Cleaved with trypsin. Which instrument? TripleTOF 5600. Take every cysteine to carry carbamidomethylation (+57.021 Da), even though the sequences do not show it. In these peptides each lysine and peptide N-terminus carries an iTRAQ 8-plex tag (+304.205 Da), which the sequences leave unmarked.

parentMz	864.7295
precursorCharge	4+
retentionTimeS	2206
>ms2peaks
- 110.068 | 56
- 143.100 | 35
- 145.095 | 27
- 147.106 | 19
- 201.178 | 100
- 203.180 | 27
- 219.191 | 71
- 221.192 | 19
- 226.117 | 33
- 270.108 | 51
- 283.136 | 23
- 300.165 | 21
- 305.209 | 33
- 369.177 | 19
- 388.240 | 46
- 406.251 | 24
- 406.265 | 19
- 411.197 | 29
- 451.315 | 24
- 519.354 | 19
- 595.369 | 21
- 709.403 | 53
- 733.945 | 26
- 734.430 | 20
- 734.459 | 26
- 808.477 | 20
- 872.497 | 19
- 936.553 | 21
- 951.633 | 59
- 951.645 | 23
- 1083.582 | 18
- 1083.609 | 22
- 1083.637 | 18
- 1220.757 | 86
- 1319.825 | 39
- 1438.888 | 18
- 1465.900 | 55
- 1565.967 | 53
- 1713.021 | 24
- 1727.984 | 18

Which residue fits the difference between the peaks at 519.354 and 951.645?
Delta = 432.291; match: lysine (K) with an iTRAQ 8-plex tag (residue mass 432.300).

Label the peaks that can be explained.
451.32 -> y1, 595.37 -> y3, 709.40 -> y4, 808.48 -> y5, 936.55 -> y6, 1083.61 -> y7, 406.27 -> b1, 519.35 -> b2, 951.65 -> b3, 1220.76 -> b6, 1319.83 -> b7, 733.95 -> b8 2+, 1565.97 -> b9, 1713.02 -> b10, 270.11 -> internal PGD, 369.18 -> internal PGDV, 411.20 -> internal PQGQ

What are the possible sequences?
* TLKPGDVFVFPQGQLHFQVNSGK: almost certain, 99%

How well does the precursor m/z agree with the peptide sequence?
Theoretical m/z 864.7446; mass error -17.5 ppm.

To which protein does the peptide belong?
Germin-like protein (OxOxs, A7LIS5), residues 136 to 158; the same sequence is also encoded elsewhere (other genes: 2).